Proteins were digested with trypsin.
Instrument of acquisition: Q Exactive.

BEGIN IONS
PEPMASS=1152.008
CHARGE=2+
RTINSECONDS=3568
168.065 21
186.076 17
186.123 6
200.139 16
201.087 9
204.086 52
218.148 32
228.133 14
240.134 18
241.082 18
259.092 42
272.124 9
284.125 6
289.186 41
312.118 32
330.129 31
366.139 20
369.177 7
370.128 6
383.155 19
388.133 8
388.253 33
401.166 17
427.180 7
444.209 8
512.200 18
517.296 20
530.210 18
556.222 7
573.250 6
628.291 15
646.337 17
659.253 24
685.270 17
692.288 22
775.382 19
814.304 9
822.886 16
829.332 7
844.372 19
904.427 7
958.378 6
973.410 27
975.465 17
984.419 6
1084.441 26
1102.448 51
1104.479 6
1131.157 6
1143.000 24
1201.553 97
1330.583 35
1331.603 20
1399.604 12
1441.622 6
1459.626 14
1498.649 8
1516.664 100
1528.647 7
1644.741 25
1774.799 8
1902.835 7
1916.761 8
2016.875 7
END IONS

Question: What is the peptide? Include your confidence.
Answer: EEAAEEKGEEPEAEEEEVAAK
How sure: 99%
Could also be: none

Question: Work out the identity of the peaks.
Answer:
218.148	y2 +AK
289.186	y3 +A
388.253	y4 +V
517.296	y5 +E
646.337	y6 +E
775.382	y7 +E
904.427	y8 +E
975.465	y9 +A
1201.553	y11 +PE
1330.583	y12 +E
1459.626	y13 +E
1516.664	y14 +G
1644.741	y15 +K
822.886	y15²⁺
1902.835	y17 +EE
259.092	b2 +EE
330.129	b3 +A
401.166	b4 +A
530.210	b5 +E
659.253	b6 +E
844.372	b8 +KG
973.410	b9 +E
1102.448	b10 +E
1399.604	b13 +PEA
1528.647	b14 +E
829.332	b15²⁺ +E
958.378	b17²⁺ +EE
200.139	y2-H2O
1441.622	y13-H2O
1498.649	y14-H2O
241.082	b2-H2O
312.118	b3-H2O
383.155	b4-H2O
512.200	b5-H2O
1084.441	b10-H2O
1143.000	parent-H2O²⁺
186.123	int KG
201.087	int EA
272.124	int EAA
388.133	int EEE
427.180	int EPEA
444.209	int EEKG
556.222	int PEAEE
685.270	int PEAEEE

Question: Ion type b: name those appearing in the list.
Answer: b2, b3, b4, b5, b6, b8, b9, b10, b13, b14, b15 and b17.

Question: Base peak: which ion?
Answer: The ion y14 accounts for m/z 1516.664: the last 14 residues (GEEPEAEEEEVAAK), charge 1+.

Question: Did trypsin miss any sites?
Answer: Total missed: 1 (after K7).